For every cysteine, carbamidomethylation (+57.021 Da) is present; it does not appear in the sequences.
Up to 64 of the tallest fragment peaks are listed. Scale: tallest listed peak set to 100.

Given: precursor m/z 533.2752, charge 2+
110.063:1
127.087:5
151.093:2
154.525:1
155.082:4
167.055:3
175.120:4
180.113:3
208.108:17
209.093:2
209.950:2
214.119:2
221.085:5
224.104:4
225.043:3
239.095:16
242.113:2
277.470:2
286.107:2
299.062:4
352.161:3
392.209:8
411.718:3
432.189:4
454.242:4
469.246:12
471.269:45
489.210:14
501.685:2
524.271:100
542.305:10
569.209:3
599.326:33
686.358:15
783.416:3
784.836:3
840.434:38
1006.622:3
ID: QPGPSGAPAQR
Conf.: 0.99
Modifications: none
Bond coverage: 8 of 10
Source protein: Reticulophagy regulator 3 (RETREG3, Q86VR2)
Location: 415-425
Peak assignments:
m/z 175.120: y1
m/z 471.269: y4
m/z 542.305: y5
m/z 599.326: y6
m/z 686.358: y7
m/z 783.416: y8
m/z 392.209: y8 2+
m/z 840.434: y9
m/z 469.246: y10 2+
m/z 454.242: y4-NH3
m/z 411.718: y9-H2O 2+
m/z 208.108: b2-H2O
m/z 209.093: b2-NH3
m/z 524.271: precursor-H2O 2+
m/z 127.087: int PG-CO
m/z 155.082: int PG
m/z 224.104: int GPS-H2O
m/z 242.113: int GPS

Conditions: This one is from Homo sapiens. Which fragmentation method? HCD.